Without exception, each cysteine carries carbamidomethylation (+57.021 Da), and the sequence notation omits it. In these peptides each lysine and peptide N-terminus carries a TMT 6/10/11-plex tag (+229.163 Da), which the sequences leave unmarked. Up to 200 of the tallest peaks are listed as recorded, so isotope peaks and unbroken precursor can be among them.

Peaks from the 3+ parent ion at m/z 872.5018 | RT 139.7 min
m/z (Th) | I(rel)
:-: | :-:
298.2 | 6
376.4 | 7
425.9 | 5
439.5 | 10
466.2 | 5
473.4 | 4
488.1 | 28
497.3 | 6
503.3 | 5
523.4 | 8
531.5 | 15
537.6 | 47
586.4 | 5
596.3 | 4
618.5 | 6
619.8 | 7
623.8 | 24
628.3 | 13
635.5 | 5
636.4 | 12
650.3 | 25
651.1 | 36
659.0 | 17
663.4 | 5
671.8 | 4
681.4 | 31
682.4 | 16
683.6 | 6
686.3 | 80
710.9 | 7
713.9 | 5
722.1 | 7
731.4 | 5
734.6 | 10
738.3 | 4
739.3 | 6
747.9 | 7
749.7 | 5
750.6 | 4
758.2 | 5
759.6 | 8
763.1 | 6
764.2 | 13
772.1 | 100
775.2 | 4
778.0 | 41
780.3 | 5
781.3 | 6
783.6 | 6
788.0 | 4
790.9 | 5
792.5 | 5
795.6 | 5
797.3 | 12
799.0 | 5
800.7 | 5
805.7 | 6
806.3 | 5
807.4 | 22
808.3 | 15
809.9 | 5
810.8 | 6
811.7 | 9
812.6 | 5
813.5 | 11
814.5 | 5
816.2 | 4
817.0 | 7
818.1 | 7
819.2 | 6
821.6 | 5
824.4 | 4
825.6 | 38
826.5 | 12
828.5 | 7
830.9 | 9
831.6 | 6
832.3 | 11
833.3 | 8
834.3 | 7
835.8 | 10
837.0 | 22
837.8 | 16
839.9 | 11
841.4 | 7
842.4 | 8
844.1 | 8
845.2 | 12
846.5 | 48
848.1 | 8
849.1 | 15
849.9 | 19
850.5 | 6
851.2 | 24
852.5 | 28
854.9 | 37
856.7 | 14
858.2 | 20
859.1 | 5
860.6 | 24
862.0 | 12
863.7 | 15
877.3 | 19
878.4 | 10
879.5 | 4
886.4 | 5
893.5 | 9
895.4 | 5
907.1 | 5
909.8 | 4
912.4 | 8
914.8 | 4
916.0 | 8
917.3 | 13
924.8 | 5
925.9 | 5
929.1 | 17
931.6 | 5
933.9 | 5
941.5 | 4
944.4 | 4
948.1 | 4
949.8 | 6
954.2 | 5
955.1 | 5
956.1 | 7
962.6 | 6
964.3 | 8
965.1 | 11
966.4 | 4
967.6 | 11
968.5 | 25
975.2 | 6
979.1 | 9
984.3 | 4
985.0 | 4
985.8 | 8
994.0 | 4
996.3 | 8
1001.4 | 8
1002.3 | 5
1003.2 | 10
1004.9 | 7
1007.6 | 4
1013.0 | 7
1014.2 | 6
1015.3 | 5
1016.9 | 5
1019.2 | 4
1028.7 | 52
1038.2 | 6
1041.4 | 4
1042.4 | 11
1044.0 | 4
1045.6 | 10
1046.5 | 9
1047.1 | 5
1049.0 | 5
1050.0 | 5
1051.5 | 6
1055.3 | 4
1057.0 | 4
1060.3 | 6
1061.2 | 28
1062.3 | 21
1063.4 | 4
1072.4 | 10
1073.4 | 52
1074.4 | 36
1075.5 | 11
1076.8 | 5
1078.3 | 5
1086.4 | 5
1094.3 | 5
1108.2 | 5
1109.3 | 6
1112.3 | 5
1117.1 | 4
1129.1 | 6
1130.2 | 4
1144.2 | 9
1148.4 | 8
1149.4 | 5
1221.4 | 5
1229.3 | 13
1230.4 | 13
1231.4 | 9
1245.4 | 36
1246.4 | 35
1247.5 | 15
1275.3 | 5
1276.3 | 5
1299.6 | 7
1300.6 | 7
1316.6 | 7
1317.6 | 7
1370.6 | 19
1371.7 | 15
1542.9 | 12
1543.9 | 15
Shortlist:
#1 RPLPALPVPEAPSPSPVPSPAPGR - 0.90
Error: +1.4 ppm
Cleavages seen: 11 of 23
Species: Homo sapiens
Observed mass: 2614.484 Da
Order not shown by the fragments: R1-L3, P4-A5, L6-V8, P9-E10, S15-P16, P18-A21, P22-R24
Matched peaks: [(772.1, "y16(2+)"), (686.3, "b11(2+)"), (1073.4, "b8"), (537.6, "b8(2+)"), (778.0, "b13(2+)"), (1245.4, "y13"), (1074.4, "b8 13C"), (1246.4, "y13 13C"), (681.4, "y7"), (1061.2, "y11"), (650.3, "b10(2+) or y14-NH3(2+)"), (1062.3, "y11 13C"), (877.3, "y9 or b6"), (1370.6, "b11"), (659.0, "y14(2+)"), (682.4, "y7 13C"), (1371.7, "b11 13C"), (764.2, "b5"), (734.6, "b12(2+)"), (1144.2, "b21(2+)"), (964.3, "y10"), (1148.4, "y12"), (1299.6, "b10"), (1316.6, "y14"), (1317.6, "y14 13C"), (780.3, "y8"), (1149.4, "y12 13C"), (596.3, "b3")]

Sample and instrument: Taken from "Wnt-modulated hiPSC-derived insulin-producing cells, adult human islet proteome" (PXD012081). This one is from Homo sapiens. Sample details: run type: fraction series; material: hiPSC-derived pancreatic endocrine cells and adult pancreatic islets (mixed in TMT pool); extract: basic pH reversed-phase peptide fraction. The digest was prepared with trypsin. Instrument used: Orbitrap Fusion. Fragmentation used: CID. Fragments were measured at unit resolution, so match them within 0.5 m/z.